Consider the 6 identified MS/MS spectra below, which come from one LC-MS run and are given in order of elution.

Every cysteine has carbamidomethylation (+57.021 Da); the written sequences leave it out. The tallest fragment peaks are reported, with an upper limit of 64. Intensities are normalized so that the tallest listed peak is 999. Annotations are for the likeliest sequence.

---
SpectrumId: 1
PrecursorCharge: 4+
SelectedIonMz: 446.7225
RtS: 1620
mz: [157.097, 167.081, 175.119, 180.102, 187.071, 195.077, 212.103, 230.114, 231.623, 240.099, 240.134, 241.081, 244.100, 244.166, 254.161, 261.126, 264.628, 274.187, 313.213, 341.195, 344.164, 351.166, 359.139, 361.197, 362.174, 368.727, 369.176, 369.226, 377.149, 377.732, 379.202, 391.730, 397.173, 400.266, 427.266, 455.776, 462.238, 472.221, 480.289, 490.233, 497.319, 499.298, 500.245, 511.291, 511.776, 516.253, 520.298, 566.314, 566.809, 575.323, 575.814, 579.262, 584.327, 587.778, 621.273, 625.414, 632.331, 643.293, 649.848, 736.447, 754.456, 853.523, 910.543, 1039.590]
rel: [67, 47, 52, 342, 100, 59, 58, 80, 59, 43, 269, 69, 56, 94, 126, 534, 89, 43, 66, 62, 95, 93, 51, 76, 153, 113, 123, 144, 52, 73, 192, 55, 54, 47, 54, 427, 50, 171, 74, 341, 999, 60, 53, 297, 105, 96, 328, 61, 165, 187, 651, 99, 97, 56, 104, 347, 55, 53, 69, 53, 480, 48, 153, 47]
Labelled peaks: [(579.262, "b(10)^2+"), (499.298, "y(4)"), (500.245, "b(4)"), (643.293, "b(11)^2+"), (175.119, "y(1)"), (274.187, "y(2)")]
Likeliest peptide: DRIDAADREDQPQVR
Match probability: 90%
Precursor mass error: +0.0 ppm
Taxon: Cupriavidus metallidurans

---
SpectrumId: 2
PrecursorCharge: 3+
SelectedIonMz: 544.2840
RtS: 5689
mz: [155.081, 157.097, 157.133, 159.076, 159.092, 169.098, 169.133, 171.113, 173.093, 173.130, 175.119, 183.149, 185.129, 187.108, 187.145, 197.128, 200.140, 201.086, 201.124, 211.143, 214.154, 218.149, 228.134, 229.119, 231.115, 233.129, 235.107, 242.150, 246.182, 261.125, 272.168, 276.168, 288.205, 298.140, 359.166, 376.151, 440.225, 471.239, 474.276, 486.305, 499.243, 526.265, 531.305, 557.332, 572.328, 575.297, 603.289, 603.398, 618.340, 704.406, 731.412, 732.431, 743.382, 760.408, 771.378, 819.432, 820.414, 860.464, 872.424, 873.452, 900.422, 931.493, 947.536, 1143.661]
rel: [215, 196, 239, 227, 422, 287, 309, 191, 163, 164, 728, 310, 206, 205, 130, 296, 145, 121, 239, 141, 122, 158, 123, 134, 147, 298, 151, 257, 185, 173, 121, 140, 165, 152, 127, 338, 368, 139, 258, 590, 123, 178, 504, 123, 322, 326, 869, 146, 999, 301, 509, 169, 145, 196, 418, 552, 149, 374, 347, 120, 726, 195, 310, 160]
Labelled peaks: [(618.340, "y(5)"), (603.289, "b(5)"), (175.119, "y(1)"), (900.422, "b(8)"), (731.412, "y(6)"), (531.305, "y(4)"), (159.092, "imm(W)"), (771.378, "b(7)"), (860.464, "y(7)"), (440.225, "b(4)"), (872.424, "a(8)"), (575.297, "a(5)"), (931.493, "y(8)"), (288.205, "y(2)"), (298.140, "PAE internal"), (743.382, "a(7)")]
Likeliest peptide: GRPEYPAELSGWLR
Match probability: 99%
Precursor mass error: +2.3 ppm
Taxon: Cupriavidus metallidurans
Looks chimeric with: LPYDPVKDFAPITR, 3+, precursor 544.63. Ions: b(2) 211.143, y(2) 276.168, y(4) 486.305, y(6) 704.406, y(7) 819.432, y(8) 947.536

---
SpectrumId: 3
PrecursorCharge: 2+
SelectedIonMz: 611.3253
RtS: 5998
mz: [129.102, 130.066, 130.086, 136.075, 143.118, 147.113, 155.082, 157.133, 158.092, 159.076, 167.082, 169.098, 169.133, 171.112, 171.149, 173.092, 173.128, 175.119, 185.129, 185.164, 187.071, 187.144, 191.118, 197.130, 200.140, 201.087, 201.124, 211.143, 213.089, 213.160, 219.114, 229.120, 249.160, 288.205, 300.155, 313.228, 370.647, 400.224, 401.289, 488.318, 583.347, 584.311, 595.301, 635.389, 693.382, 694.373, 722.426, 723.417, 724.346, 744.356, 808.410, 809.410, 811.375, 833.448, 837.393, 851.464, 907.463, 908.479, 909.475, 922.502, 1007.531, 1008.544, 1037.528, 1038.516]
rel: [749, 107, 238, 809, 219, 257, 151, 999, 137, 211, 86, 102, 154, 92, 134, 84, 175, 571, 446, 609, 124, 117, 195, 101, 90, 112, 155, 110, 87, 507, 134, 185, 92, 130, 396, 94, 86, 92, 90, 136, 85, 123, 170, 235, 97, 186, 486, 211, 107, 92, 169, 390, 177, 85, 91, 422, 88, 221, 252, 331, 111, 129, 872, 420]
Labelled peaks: [(157.133, "a(2)"), (1037.528, "y(9)"), (175.119, "y(1)"), (722.426, "y(6)"), (185.129, "b(2)"), (851.464, "y(7)"), (300.155, "b(3)"), (922.502, "y(8)"), (635.389, "y(5)"), (158.092, "y(1)-NH3"), (488.318, "y(4)"), (288.205, "y(2)"), (401.289, "y(3)"), (833.448, "y(7)-H2O")]
Likeliest peptide: ALDAESFSLLR
Match probability: 99%
Precursor mass error: -3.3 ppm
Taxon: Cupriavidus metallidurans

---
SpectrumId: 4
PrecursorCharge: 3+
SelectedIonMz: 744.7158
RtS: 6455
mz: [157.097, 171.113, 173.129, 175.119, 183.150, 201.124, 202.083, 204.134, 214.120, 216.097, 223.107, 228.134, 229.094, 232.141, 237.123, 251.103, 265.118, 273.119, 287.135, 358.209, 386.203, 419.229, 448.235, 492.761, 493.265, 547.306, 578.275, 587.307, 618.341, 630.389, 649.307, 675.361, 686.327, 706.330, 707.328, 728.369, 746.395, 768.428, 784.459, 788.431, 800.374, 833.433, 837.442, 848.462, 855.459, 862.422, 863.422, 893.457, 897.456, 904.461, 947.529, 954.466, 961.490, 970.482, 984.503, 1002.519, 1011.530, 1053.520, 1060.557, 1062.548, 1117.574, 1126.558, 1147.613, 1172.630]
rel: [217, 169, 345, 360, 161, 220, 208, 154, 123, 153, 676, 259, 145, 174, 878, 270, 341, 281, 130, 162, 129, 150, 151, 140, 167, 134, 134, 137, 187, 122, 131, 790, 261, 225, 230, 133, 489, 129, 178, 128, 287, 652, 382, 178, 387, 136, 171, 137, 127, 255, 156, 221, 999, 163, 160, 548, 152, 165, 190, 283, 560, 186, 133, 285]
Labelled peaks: [(237.123, "a(2)"), (265.118, "b(2)"), (954.466, "y(9)"), (1053.520, "y(10)"), (984.503, "y(19)^2+"), (204.134, "y(2)"), (893.457, "b(17)-NH3^2+"), (728.369, "y(14)^2+")]
Likeliest peptide: TYATNILGMTLVTHQTGPEGK
Match probability: 90%
Precursor mass error: -0.0 ppm
Taxon: Cupriavidus metallidurans
Looks chimeric with: AGLKPSDVSFIGVGASAGAVAAMR, 3+, precursor 744.73. Ions: y(1) 175.119, y(4) 448.235, y(6) 618.341, y(7) 675.361, y(8) 746.395, b(8) 768.428, y(9) 833.433, b(9) 855.459, y(10) 904.461, y(11) 961.490, b(10) 1002.519, y(12) 1060.557, y(13) 1117.574, b(12) 1172.630

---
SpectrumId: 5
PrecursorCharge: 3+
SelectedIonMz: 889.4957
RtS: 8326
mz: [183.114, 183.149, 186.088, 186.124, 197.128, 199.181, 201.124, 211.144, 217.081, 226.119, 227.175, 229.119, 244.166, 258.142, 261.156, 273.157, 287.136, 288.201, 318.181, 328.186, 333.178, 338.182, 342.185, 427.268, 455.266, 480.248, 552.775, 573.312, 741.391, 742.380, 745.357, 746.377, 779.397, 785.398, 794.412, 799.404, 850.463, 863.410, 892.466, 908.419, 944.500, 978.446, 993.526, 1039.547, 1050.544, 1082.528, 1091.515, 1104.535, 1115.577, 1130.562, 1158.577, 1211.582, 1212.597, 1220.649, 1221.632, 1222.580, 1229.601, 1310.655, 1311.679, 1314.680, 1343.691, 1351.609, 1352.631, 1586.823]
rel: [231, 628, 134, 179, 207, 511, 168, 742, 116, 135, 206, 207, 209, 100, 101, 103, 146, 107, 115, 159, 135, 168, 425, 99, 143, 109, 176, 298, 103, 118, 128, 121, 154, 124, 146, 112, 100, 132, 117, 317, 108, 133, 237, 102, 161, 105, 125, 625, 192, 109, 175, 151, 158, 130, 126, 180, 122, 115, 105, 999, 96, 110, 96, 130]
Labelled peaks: [(1314.680, "y(12)"), (1104.535, "y(10)"), (199.181, "a(2)"), (342.185, "PLM internal"), (908.419, "y(8)"), (573.312, "y(5)"), (993.526, "y(19)^2+"), (227.175, "b(2)"), (1115.577, "y(21)^2+"), (552.775, "y(10)^2+"), (287.136, "TNA internal"), (455.266, "IPLM internal"), (1586.823, "y(15)"), (1220.649, "y(23)^2+"), (745.357, "y(7)"), (785.398, "y(15)-NH3^2+"), (741.391, "y(14)-H2O^2+"), (273.157, "SGK internal"), (258.142, "LSG internal"), (850.463, "y(16)^2+")]
Likeliest peptide: LIPLMITNALSGKPLPVYGDGQNVR
Match probability: 90%
Precursor mass error: +1.0 ppm
Taxon: Cupriavidus metallidurans

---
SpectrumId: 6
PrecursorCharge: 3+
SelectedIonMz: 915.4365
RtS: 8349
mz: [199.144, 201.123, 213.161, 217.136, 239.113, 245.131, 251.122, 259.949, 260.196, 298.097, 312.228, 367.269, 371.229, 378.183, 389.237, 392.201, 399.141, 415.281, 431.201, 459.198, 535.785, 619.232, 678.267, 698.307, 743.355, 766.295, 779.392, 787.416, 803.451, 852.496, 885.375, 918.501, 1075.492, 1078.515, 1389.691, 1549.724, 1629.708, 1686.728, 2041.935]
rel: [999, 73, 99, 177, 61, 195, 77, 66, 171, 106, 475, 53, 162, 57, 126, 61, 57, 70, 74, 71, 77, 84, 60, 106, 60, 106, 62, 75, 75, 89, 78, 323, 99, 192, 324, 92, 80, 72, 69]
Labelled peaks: [(199.144, "b(2)"), (312.228, "b(3)"), (1389.691, "y(12)"), (918.501, "y(8)"), (245.131, "LM internal"), (1078.515, "y(9)"), (217.136, "LM-CO internal"), (260.196, "y(2)"), (371.229, "y(3)-H2O"), (389.237, "y(3)"), (298.097, "HC internal"), (213.161, "VL internal"), (1549.724, "y(13)"), (459.198, "GYTH internal"), (392.201, "LMF internal"), (239.113, "TH internal"), (399.141, "THC internal")]
Likeliest peptide: VVLMFFGYTHCPDVCPTTMVELK
Match probability: 90%
Precursor mass error: -0.2 ppm
Taxon: Cupriavidus metallidurans

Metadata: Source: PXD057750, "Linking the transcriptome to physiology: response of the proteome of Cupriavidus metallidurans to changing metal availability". The sample was sourced from Cupriavidus metallidurans CH34. The sample: medium: Tris-buffered mineral salt medium with sodium gluconate. Peptides were generated by digestion with trypsin. Precursors were fragmented using HCD; instrument: Orbitrap Exploris 480.